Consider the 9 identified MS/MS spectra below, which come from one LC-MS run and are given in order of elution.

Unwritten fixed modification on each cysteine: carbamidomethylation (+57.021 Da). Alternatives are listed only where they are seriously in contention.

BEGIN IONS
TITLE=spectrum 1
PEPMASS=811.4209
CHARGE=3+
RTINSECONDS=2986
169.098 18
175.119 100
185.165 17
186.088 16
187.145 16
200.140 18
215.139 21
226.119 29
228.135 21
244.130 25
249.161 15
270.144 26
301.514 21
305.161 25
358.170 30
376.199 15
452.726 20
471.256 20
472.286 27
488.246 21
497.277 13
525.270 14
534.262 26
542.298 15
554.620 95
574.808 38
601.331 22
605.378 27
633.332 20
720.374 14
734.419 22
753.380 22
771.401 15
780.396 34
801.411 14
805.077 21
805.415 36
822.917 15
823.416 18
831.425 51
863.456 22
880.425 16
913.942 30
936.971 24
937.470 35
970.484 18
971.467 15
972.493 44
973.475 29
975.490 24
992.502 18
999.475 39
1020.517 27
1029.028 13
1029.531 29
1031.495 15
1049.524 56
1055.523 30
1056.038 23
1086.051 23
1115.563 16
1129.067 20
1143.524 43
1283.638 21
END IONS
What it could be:
1) SGVNLAIDRMPEREEEIVAFR at M+1 (prob. 0.99)
Formula: C104H171N31O34S
Calculated mass: 2430.2325 Da
Explained intensity: 58%
Cleavages seen: 14 of 20
Fragment assignments: 175.119 -> y1+; 200.140 -> int(NL-CO); 226.119 -> b3-H2O+; 228.135 -> int(NL); 244.130 -> b3+; 305.161 -> y2-NH3+; 358.170 -> b4+; 376.199 -> y3-NH3+; 471.256 -> b5+; 488.246 -> y8-NH3++; 525.270 -> b6-NH3+; 542.298 -> b6+; 574.808 -> y9++; 605.378 -> y5+; 720.374 -> b13++; 734.419 -> y6+; 753.380 -> y12++; 805.077 -> parent-H2O+++; 805.415 -> parent-NH3+++; 822.917 -> y13-NH3++; 823.416 -> y13-NH3++ 13C; 831.425 -> y13++; 863.456 -> y7+; 880.425 -> y14-NH3++; 913.942 -> b16++; 936.971 -> y15-NH3++; 937.470 -> y15-NH3++ 13C; 970.484 -> b17++; 972.493 -> y16-NH3++; 975.490 -> y8-NH3+; 992.502 -> y8+; 1029.028 -> y17-NH3++; 1029.531 -> y17-NH3++ 13C; 1055.523 -> b19++; 1086.051 -> y18-NH3++; 1129.067 -> b20++; 1283.638 -> b12+

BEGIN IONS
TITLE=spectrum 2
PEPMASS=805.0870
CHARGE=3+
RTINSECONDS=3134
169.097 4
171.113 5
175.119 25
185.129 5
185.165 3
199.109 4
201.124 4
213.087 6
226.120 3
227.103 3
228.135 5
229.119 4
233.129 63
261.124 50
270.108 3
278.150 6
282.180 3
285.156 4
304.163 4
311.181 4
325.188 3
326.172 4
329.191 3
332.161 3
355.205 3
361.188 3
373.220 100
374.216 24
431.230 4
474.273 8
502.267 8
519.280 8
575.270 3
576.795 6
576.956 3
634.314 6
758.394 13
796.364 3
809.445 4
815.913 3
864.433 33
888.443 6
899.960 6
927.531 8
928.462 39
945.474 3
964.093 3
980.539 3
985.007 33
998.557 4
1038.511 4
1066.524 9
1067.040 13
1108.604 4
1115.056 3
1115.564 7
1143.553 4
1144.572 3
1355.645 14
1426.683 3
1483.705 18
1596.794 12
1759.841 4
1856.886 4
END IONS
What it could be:
1) LAPYLGAPDLLTAEQRESDPTR (prob. 0.99)
Formula: C105H169N29O36
Calculated mass: 2412.2285 Da
Precursor error: +4.4 ppm
Explained intensity: 68%
Cleavages seen: 11 of 21
Fragment assignments: 169.097 -> int(AP); 171.113 -> int(LG); 175.119 -> y1+; 185.129 -> b2+; 199.109 -> int(PT); 201.124 -> int(DL-CO); 213.087 -> int(PD); 226.120 -> int(GAP); 229.119 -> int(DL); 233.129 -> int(PY-CO); 261.124 -> int(PY); 282.180 -> b3+; 326.172 -> int(PDL); 332.161 -> int(APY); 355.205 -> y3-H2O+; 373.220 -> y3+; 431.230 -> int(PYLG); 502.267 -> int(PYLGA); 575.270 -> y5+; 758.394 -> y13++; 815.913 -> y14++; 864.433 -> y15++; 899.960 -> y16++; 928.462 -> y17++; 985.007 -> y18++; 1066.524 -> y19++; 1115.056 -> y20++; 1115.564 -> y20++ 13C

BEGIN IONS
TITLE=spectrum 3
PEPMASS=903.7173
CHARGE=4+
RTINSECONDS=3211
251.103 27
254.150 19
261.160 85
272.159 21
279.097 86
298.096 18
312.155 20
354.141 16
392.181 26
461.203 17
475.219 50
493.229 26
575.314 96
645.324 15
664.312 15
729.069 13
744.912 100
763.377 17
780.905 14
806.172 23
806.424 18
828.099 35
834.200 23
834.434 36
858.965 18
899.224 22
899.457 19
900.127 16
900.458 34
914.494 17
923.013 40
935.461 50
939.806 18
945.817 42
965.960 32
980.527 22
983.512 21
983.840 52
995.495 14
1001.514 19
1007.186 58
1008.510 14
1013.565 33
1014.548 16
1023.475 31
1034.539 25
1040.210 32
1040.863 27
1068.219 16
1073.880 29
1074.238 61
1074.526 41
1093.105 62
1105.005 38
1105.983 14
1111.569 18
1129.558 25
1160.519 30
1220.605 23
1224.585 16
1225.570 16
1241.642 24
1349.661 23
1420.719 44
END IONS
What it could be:
1) YDITVALHTDHCPKDKLDGYVRPLLDISAER at M+1 (prob. 0.99)
Formula: C159H252N44O50S
Calculated mass: 3609.8250 Da
Explained intensity: 56%
Cleavages seen: 15 of 30
Taxon: Streptomyces peucetius
Fragment assignments: 251.103 -> a2+; 254.150 -> int(TVA-H2O); 272.159 -> int(TVA); 279.097 -> b2+; 298.096 -> int(HC); 354.141 -> int(HTD); 392.181 -> b3+; 475.219 -> b4-H2O+; 493.229 -> b4+; 575.314 -> y5+; 645.324 -> b6-H2O+; 729.069 -> y19+++; 744.912 -> y13++; 828.099 -> y21+++; 858.965 -> y15++; 900.127 -> y23+++; 900.458 -> y23+++ 13C; 914.494 -> y16-NH3++; 923.013 -> y16++; 945.817 -> y24+++; 980.527 -> y17++; 983.512 -> y25+++; 983.840 -> y25+++ 13C; 995.495 -> b17-H2O++; 1007.186 -> y26+++; 1013.565 -> y9+; 1040.210 -> y27+++; 1073.880 -> y28+++; 1093.105 -> y19++; 1111.569 -> y29+++; 1129.558 -> b10+; 1241.642 -> y21++

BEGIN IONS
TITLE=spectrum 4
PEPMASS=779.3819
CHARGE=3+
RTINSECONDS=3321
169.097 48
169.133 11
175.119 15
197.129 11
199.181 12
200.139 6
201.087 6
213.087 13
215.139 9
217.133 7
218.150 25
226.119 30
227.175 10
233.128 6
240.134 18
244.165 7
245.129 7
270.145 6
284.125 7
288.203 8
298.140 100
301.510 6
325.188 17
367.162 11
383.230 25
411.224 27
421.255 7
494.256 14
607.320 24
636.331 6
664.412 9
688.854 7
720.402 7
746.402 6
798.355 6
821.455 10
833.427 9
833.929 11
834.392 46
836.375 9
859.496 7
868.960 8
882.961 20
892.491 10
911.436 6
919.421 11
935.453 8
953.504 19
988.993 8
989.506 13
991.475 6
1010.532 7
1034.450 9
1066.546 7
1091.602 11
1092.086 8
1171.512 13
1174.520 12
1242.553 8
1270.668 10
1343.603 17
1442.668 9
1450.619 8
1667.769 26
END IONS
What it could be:
1) ASVPAEIPQVTAHDFYDFEAK at M+1 (prob. 0.90)
Formula: C107H155N25O34
Calculated mass: 2334.1168 Da
Explained intensity: 39%
Cleavages seen: 9 of 20
Fragment assignments: 200.139 -> y2-H2O+; 218.150 -> y2+; 240.134 -> b3-H2O+; 298.140 -> int(PAE); 325.188 -> int(PQV); 411.224 -> int(PAEI); 494.256 -> y4+; 834.392 -> y14++; 919.421 -> y7+; 1034.450 -> y8+; 1171.512 -> y9+; 1242.553 -> y10+; 1343.603 -> y11+; 1442.668 -> y12+; 1667.769 -> y14+

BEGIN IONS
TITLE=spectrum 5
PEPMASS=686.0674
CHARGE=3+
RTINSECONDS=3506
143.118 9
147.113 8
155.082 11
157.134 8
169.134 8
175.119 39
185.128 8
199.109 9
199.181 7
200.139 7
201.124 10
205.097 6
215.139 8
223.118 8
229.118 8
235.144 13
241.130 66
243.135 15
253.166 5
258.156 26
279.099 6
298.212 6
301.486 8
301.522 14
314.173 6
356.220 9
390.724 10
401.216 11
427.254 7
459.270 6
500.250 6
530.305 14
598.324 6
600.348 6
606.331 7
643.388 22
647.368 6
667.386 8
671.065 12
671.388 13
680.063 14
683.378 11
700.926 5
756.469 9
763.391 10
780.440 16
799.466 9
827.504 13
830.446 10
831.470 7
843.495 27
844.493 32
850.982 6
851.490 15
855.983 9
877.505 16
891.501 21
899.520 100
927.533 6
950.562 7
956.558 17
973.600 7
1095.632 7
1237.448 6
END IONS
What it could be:
1) TRPGLAAYLREAILANAVR at M+1 (prob. 0.99)
Formula: C91H155N29O25
Calculated mass: 2054.1749 Da
Explained intensity: 54%
Cleavages seen: 13 of 18
Fragment assignments: 155.082 -> int(PG); 157.134 -> int(LA-CO); 175.119 -> y1+; 185.128 -> int(LA); 241.130 -> b2-NH3+; 258.156 -> b2+; 298.212 -> int(AIL); 314.173 -> int(EAI); 427.254 -> int(EAIL); 459.270 -> y4+; 530.305 -> y5+; 606.331 -> b11-NH3++; 643.388 -> y6+; 667.386 -> b7+; 680.063 -> parent-NH3+++; 756.469 -> y7+; 827.504 -> y8+; 830.446 -> b8+; 850.982 -> y16++; 851.490 -> y16++ 13C; 855.983 -> b16++; 891.501 -> b17++; 899.520 -> y17++; 956.558 -> y9+; 1095.632 -> y10-NH3+

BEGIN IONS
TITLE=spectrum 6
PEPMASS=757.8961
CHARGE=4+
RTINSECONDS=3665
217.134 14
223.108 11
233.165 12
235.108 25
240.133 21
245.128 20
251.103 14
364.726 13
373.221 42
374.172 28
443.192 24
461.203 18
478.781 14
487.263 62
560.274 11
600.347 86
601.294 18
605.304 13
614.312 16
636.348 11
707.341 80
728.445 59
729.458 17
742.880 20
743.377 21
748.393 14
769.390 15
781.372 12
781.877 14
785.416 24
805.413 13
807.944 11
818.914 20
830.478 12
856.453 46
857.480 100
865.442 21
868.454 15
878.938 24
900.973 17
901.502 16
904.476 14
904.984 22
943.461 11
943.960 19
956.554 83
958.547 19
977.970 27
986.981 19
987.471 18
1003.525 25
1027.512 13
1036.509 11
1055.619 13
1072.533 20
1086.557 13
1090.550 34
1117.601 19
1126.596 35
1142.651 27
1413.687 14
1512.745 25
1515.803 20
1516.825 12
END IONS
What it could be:
1) VRETDLAAFSHADVPFESVVEKLNPTR at M+1 (prob. 0.99)
Formula: C134H211N37O43
Calculated mass: 3026.5461 Da
Explained intensity: 74%
Cleavages seen: 18 of 26
Taxon: Streptomyces peucetius
Fragment assignments: 217.134 -> int(PF-CO); 235.108 -> int(FS); 245.128 -> int(PF); 364.726 -> y6++; 373.221 -> y3+; 374.172 -> int(PFE); 461.203 -> int(PFES); 478.781 -> y8++; 487.263 -> y4+; 560.274 -> int(PFESV); 600.347 -> y5+; 601.294 -> b5+; 605.304 -> b11-H2O++; 614.312 -> b11++; 636.348 -> y11++; 707.341 -> b13++; 728.445 -> y6+; 748.393 -> y20+++; 785.416 -> b7+; 805.413 -> b15++; 807.944 -> y14++; 856.453 -> b8+; 857.480 -> y7+; 878.938 -> b16++; 900.973 -> y16++; 943.461 -> b17++; 943.960 -> b17++ 13C; 956.554 -> y8+; 977.970 -> b18-H2O++; 986.981 -> b18++; 1003.525 -> b9+; 1027.512 -> b19-H2O++; 1036.509 -> b19++; 1055.619 -> y9+; 1072.533 -> b10-H2O+; 1086.557 -> y19++; 1090.550 -> b10+; 1142.651 -> y10+; 1413.687 -> b13+; 1512.745 -> b14+; 1515.803 -> y13+

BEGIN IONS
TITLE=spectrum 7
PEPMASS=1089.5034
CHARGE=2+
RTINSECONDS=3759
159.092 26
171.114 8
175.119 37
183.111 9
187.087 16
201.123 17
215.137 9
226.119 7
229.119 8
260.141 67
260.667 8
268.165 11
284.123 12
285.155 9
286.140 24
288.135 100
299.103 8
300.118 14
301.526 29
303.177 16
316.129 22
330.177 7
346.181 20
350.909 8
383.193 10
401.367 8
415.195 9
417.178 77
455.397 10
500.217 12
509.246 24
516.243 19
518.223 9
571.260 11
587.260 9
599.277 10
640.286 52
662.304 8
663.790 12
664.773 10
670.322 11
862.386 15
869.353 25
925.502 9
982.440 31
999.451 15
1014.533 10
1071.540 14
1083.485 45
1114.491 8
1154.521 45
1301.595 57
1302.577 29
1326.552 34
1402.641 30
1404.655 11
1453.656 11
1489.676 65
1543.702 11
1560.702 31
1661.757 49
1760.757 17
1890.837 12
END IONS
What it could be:
1) TWEVTASTFATLNDMYGNR at M+1 (prob. 0.99)
Formula: C95H141N25O32S
Calculated mass: 2175.9895 Da
Explained intensity: 66%
Cleavages seen: 15 of 18
Taxon: Streptomyces peucetius
Fragment assignments: 159.092 -> Imm-W; 175.119 -> y1+; 183.111 -> int(VT-H2O); 201.123 -> int(VT); 215.137 -> int(TL); 229.119 -> int(EV); 260.141 -> a2+; 288.135 -> b2+; 316.129 -> int(WE); 346.181 -> y3+; 415.195 -> int(WEV); 417.178 -> b3+; 509.246 -> y4+; 516.243 -> b4+; 599.277 -> b5-H2O+; 640.286 -> y5+; 670.322 -> b6-H2O+; 869.353 -> y7+; 982.440 -> y8+; 1083.485 -> y9+; 1154.521 -> y10+; 1301.595 -> y11+; 1402.641 -> y12+; 1489.676 -> y13+; 1543.702 -> y14-NH3+; 1560.702 -> y14+; 1661.757 -> y15+

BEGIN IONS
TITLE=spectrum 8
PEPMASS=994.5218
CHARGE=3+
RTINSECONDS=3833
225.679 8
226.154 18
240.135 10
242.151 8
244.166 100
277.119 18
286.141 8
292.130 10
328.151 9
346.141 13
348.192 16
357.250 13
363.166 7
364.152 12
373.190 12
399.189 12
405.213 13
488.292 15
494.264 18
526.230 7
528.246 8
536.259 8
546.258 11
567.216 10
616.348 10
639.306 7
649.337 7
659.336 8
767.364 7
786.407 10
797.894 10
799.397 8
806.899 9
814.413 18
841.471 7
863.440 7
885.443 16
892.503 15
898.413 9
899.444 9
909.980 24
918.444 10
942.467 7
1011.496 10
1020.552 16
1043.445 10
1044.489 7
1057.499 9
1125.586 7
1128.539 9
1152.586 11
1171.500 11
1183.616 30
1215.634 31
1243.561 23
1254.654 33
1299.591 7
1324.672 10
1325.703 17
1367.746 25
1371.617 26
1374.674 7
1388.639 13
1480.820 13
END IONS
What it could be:
1) TVFESIHAGDADQKLLAYQYLQMLPK at M+2 (prob. 0.99)
Formula: C136H211N33O40S
Calculated mass: 2978.5212 Da
Explained intensity: 63%
Cleavages seen: 18 of 25
Taxon: Streptomyces peucetius
Fragment assignments: 226.154 -> y2-H2O+; 242.151 -> int(LQ); 244.166 -> y2+; 277.119 -> int(FE); 292.130 -> int(YQ); 346.141 -> int(FES-H2O); 348.192 -> b3+; 357.250 -> y3+; 363.166 -> int(AYQ); 364.152 -> int(FES); 373.190 -> int(LQM); 405.213 -> int(QYL); 488.292 -> y4+; 526.230 -> int(AYQY); 546.258 -> b5-H2O+; 616.348 -> y5+; 659.336 -> b6-H2O+; 797.894 -> b15-H2O++; 806.899 -> b15++; 814.413 -> b7+; 863.440 -> b16++; 885.443 -> b8+; 892.503 -> y7+; 942.467 -> b9+; 1020.552 -> y8+; 1057.499 -> b10+; 1128.539 -> b11+; 1183.616 -> y9+; 1243.561 -> b12+; 1254.654 -> y10+; 1367.746 -> y11+; 1371.617 -> b13+; 1480.820 -> y12+

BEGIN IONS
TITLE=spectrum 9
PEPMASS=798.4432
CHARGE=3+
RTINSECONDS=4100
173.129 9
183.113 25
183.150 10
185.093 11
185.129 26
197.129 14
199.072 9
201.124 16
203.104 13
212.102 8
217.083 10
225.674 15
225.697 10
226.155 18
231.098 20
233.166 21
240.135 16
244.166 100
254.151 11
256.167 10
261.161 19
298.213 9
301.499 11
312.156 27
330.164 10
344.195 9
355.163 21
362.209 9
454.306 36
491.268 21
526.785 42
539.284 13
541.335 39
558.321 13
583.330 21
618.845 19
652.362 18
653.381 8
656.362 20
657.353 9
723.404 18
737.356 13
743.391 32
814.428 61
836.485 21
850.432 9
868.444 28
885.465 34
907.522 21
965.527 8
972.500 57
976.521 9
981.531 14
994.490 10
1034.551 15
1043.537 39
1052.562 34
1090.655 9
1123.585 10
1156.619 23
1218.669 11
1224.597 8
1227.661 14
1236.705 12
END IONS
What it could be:
1) LSEPAADLAIALALASAASDSPLPK at M+1 (prob. 0.99)
Formula: C106H178N26O36
Calculated mass: 2391.2897 Da
Explained intensity: 64%
Cleavages seen: 16 of 24
Fragment assignments: 173.129 -> a2+; 183.113 -> b2-H2O+; 185.093 -> int(SP); 185.129 -> int(LA); 199.072 -> int(SE-H2O); 201.124 -> b2+; 217.083 -> int(SE); 226.155 -> y2-H2O+; 240.135 -> int(PAA); 244.166 -> y2+; 256.167 -> int(AIA); 298.213 -> int(LAI); 312.156 -> b3-H2O+; 330.164 -> b3+; 355.163 -> int(PAAD); 454.306 -> y4+; 539.284 -> int(PAADLA); 541.335 -> y5+; 656.362 -> y6+; 743.391 -> y7+; 814.428 -> y8+; 850.432 -> b9-H2O+; 868.444 -> b9+; 885.465 -> y9+; 972.500 -> y10+; 981.531 -> b10+; 1034.551 -> b11-H2O+; 1043.537 -> y11+; 1052.562 -> b11+; 1156.619 -> y12+; 1218.669 -> b13-H2O+; 1227.661 -> y13+; 1236.705 -> b13+

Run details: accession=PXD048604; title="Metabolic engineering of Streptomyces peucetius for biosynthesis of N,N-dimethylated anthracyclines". Organism(s): Streptomyces peucetius subsp. caesius. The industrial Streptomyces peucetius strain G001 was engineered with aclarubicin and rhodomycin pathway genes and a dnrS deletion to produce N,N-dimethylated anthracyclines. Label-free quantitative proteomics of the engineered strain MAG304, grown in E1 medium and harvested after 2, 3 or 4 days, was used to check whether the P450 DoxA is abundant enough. Protease for the digest: trypsin. Which instrument and fragmentation? Q Exactive HF and HCD.